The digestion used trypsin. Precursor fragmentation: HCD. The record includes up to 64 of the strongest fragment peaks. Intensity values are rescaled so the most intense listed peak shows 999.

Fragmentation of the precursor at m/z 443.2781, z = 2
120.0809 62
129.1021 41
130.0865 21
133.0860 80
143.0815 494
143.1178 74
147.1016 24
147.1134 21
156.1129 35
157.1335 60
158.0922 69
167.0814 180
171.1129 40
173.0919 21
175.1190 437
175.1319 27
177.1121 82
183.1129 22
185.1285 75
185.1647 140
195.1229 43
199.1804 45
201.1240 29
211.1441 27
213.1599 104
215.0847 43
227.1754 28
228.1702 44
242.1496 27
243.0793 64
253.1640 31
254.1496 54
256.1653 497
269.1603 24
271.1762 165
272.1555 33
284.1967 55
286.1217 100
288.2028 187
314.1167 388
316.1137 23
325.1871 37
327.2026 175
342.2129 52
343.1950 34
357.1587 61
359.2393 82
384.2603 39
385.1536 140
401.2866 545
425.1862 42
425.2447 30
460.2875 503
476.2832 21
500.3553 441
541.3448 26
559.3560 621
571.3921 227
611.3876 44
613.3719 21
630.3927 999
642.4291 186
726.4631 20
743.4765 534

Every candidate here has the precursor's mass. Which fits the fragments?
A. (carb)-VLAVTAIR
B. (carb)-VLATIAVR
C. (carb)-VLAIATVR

Choose A, (carb)-VLAVTAIR.

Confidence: high
Explained peaks: 175.1190 [y1+] | 288.2028 [y2+] | 359.2393 [y3+] | 460.2875 [y4+] | 559.3560 [y5+] | 630.3927 [y6+] | 743.4765 [y7+] | 143.0815 [b1+] | 256.1653 [b2+] | 327.2026 [b3+] | 158.0922 [y1-NH3+] | 271.1762 [y2-NH3+] | 342.2129 [y3-NH3+] | 541.3448 [y5-H2O+] | 613.3719 [y6-NH3+] | 228.1702 [a2+] | 143.1178 [internal-AV-CO] | 157.1335 [internal-LA-CO] | 171.1129 [internal-AV] | 173.0919 [internal-TA] | 183.1129 [internal-VT-H2O] | 185.1285 [internal-LA] | 201.1240 [internal-VT] | 284.1967 [internal-LAV] | 343.1950 [internal-AVTA]